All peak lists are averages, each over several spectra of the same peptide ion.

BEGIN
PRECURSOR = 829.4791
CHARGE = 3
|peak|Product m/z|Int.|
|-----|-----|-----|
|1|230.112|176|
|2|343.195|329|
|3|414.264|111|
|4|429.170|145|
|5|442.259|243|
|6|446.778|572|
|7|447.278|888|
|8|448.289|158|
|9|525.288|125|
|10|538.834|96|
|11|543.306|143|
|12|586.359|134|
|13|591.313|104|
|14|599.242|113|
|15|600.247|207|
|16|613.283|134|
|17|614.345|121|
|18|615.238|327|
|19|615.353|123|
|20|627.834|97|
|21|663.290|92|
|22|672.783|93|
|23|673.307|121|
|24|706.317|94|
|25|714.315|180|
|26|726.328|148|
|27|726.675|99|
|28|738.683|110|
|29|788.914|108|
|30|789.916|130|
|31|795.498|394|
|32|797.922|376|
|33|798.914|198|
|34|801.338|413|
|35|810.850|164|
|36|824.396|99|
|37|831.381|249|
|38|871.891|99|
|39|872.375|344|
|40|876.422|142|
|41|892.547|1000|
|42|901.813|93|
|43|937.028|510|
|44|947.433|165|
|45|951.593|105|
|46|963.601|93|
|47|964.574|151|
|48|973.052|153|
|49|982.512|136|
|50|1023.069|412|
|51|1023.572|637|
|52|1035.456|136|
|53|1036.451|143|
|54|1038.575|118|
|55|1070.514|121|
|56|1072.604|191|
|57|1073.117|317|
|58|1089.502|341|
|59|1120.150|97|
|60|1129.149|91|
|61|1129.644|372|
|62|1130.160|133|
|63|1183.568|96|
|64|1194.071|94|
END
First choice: TQLVTAPLVDKEDLAPPIPVLTR (probable)
Mods: none
Elemental formula: C113H192N28O34
Monoisotopic mass: 2485.4156 Da
Share of listed intensity explained: 46%
Residues whose order the peaks leave open: T1-Q2, P7-D10, K11-D13, P17-R23
Peaks accounted for: b(2) 230.112, b(3) 343.195, a(4) 414.264, b(4) 442.259, y(8)^2 446.778, b(5)-H2O 525.288, y(10)^2 538.834, b(5) 543.306, b(6) 614.345, b(15)-H2O^2 788.914, y(7) 795.498, b(15)^2 797.922, y(8) 892.547, y(17)^2 937.028, y(9) 963.601, y(19)^2 1023.069, y(19)^2 M+1 1023.572, b(10) 1038.575, y(20)^2 1072.604, y(20)^2 M+1 1073.117, y(21)-H2O^2 1120.150, y(21)^2 1129.149

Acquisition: Source organism: Zea mays. Ion dissociation was performed by CID.